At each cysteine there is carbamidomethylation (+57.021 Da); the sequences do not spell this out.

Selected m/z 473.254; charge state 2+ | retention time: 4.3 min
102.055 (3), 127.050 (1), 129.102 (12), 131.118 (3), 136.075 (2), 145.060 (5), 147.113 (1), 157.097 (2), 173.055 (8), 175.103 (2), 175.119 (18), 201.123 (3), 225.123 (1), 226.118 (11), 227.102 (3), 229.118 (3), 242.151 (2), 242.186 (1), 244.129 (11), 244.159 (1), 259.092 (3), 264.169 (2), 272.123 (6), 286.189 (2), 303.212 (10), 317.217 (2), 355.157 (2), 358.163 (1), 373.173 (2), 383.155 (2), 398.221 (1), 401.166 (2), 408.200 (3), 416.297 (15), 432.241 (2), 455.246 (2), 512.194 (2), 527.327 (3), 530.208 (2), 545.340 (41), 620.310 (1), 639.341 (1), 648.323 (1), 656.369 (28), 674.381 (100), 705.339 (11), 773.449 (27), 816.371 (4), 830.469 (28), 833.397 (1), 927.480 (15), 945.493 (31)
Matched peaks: y1 = 175.119 | y2 = 303.212 | y4 = 545.340 | y5 = 674.381 | y6 = 773.449 | y7 = 830.469 | b2 = 173.055 | b3 = 272.123 | b4 = 401.166 | y2-17 = 286.189 | y4-18 = 527.327 | y4-18^2+ = 264.169 | y5-18 = 656.369 | b4-18 = 383.155 | a2 = 145.060 | a3 = 244.129 | a4 = 373.173 | parent = 945.493 | int GV-28 = 129.102 | int GV = 157.097 | int VE-28 = 201.123 | int VE = 229.118 | imm. E = 102.055
Possible identities:
1. DGVEIEKR (0.80)
2. DGVEEIKR (0.20)
The order of two neighbouring residues is in doubt.
Measured neutral mass: 944.493 Da
Further peaks fit a co-eluting peptide: LQGSEDGLK, charge 2, m/z 473.75; its peaks: y1 = 147.113 | b2 = 242.151 | y3 = 317.217 | y4 = 432.241 | y7 = 705.339 | y8 = 833.397

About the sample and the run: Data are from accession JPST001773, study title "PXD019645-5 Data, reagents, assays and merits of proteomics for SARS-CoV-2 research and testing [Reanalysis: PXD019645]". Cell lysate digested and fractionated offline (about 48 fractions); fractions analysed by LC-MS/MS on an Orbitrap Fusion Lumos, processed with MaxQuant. Digestion: trypsin. The instrument used was Orbitrap Fusion Lumos.